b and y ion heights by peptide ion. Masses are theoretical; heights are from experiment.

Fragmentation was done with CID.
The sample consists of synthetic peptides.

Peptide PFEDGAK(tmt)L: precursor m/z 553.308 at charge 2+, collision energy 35
(245.128, 24) (b2)
(374.171, 24) (b3)
(431.248, 3) (y6^2+)
(487.761, 100) (b7^2+)
(489.198, 95) (b4)
(504.782, 12) (y7^2+)
(546.219, 10) (b5)
(560.397, 11) (y3)
(617.257, 64) (b6)
(732.445, 44) (y5)
(861.488, 57) (y6)
(1008.556, 6) (y7)

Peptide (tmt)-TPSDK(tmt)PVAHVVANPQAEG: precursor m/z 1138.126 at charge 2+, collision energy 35
(331.218, 2) (b1)
(501.230, 15) (y5)
(515.303, 1) (b3)
(596.309, 2) (y12^2+)
(615.273, 4) (y6)
(630.330, 44) (b4)
(644.836, 7) (y13^2+)
(686.310, 2) (y7)
(696.406, 32) (b9^2+)
(745.940, 27) (b10^2+)
(785.379, 3) (y8)
(795.474, 32) (b11^2+)
(823.465, 5) (y14^2+)
(830.993, 26) (b12^2+)
(884.447, 3) (y9)
(888.014, 100) (b13^2+)
(924.494, 1) (y16^2+)
(936.541, 8) (b14^2+)
(973.021, 12) (y17^2+)
(987.588, 15) (b5)
(1000.570, 29) (b15^2+)
(1021.506, 8) (y10)
(1036.089, 15) (b16^2+)
(1084.640, 3) (b6)
(1092.543, 9) (y11)
(1100.610, 42) (b17^2+)
(1183.709, 10) (b7)
(1254.746, 11) (b8)
(1288.664, 7) (y13)
(1391.805, 11) (b9)
(1490.873, 13) (b10)
(1589.942, 9) (b11)
(1645.922, 31) (y14)
(1660.979, 10) (b12)
(1775.022, 20) (b13)
(1945.034, 4) (y17)

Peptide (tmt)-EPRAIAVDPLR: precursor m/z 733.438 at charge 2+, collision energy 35
(359.213, 3) (b1)
(385.256, 79) (y3)
(541.314, 10) (b8^2+)
(554.335, 21) (y10^2+)
(612.367, 1) (b3)
(646.382, 1) (b10^2+)
(683.404, 1) (b4)
(854.509, 2) (y8)
(966.593, 2) (b7)
(1081.620, 100) (b8)
(1107.663, 2) (y10)
(1291.757, 3) (b10)

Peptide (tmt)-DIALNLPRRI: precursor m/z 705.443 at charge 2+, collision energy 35
(288.203, 2) (y2)
(345.197, 11) (b1)
(458.281, 2) (b2)
(476.806, 12) (y8^2+)
(529.318, 2) (b3)
(533.348, 38) (y9^2+)
(541.357, 2) (y4)
(561.845, 4) (b8^2+)
(639.896, 100) (b9^2+)
(642.402, 4) (b4)
(654.441, 2) (y5)
(756.445, 3) (b5)
(768.484, 1) (y6)
(869.529, 4) (b6)
(952.605, 2) (y8)
(1065.689, 8) (y9)
(1122.683, 4) (b8)

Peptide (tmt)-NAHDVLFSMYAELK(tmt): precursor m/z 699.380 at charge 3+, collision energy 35
(334.172, 4) (b4^2+)
(376.276, 43) (y1)
(383.706, 8) (b5^2+)
(426.755, 2) (y5^2+)
(440.248, 15) (b6^2+)
(489.360, 29) (y2)
(513.782, 11) (b7^2+)
(552.309, 1) (b3)
(557.298, 14) (b8^2+)
(609.326, 4) (y8^2+)
(618.402, 28) (y3)
(622.818, 7) (b9^2+)
(665.868, 2) (y9^2+)
(667.336, 4) (b4)
(689.440, 19) (y4)
(704.350, 9) (b10^2+)
(739.869, 28) (b11^2+)
(766.405, 4) (b5)
(804.390, 100) (b12^2+)
(852.503, 20) (y5)
(860.932, 85) (b13^2+)
(876.963, 9) (y13^2+)
(879.489, 4) (b6)
(983.543, 5) (y6)
(1026.557, 3) (b7)
(1070.575, 4) (y7)
(1113.589, 1) (b8)
(1217.644, 2) (y8)
(1244.630, 1) (b9)

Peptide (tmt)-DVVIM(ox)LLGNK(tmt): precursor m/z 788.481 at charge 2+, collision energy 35
(345.197, 40) (b1)
(376.276, 40) (y1)
(444.266, 40) (b2)
(543.334, 60) (b3)
(547.340, 100) (y3)
(656.418, 60) (b4)
(660.424, 60) (y4)
(773.508, 40) (y5)
(803.453, 20) (b5)
(916.538, 40) (b6)
(920.544, 20) (y6)
(1029.622, 40) (b7)
(1033.628, 40) (y7)
(1132.696, 20) (y8)

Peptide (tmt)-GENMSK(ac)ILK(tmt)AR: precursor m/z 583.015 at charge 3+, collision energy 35
(175.119, 7) (y1)
(246.156, 5) (y2)
(287.192, 4) (b1)
(302.211, 2) (y3^2+)
(358.753, 9) (y4^2+)
(415.295, 13) (y5^2+)
(416.234, 22) (b2)
(459.731, 2) (b6^2+)
(500.347, 13) (y6^2+)
(516.273, 2) (b7^2+)
(530.277, 27) (b3)
(543.863, 29) (y7^2+)
(572.815, 6) (b8^2+)
(603.414, 16) (y3)
(609.384, 14) (y8^2+)
(661.318, 49) (b4)
(666.405, 53) (y9^2+)
(716.498, 36) (y4)
(730.926, 15) (y10^2+)
(748.350, 29) (b5)
(751.444, 87) (b9^2+)
(786.963, 100) (b10^2+)
(829.582, 19) (y5)
(918.455, 39) (b6)
(999.688, 6) (y6)
(1031.539, 16) (b7)
(1086.720, 6) (y7)
(1144.623, 5) (b8)